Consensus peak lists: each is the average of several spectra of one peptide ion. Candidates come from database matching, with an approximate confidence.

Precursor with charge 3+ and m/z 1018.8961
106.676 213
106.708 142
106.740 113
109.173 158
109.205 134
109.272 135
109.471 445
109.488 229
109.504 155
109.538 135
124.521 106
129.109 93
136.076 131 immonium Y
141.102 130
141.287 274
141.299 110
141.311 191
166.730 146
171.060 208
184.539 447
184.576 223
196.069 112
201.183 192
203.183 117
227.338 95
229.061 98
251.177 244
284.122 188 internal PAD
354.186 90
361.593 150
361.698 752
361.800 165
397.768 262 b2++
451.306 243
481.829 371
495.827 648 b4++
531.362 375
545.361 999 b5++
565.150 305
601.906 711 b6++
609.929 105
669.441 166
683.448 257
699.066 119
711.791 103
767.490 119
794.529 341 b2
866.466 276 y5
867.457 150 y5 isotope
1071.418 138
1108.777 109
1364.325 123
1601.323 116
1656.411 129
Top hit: [+304.2054]-GK[+304.2054]PVVLYFYPADETPGC[+57.0215]TK[+304.2054] (fairly confident)
Molecular formula: C120[13C]21H220N31[15N]3O38S
Calculated mass: 3053.6664 Da
Explained intensity: 30%
Bonds covered: 5 of 18
Protein match: Peroxiredoxin Q, chloroplastic (PRXQ, Q9LU86)
Protein positions: 95-113
Order not fixed by the main ion series: G1-K2, P3-V4, Y7-T14, P15-K19

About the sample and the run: Taxonomy: Arabidopsis thaliana. Which fragmentation method? HCD.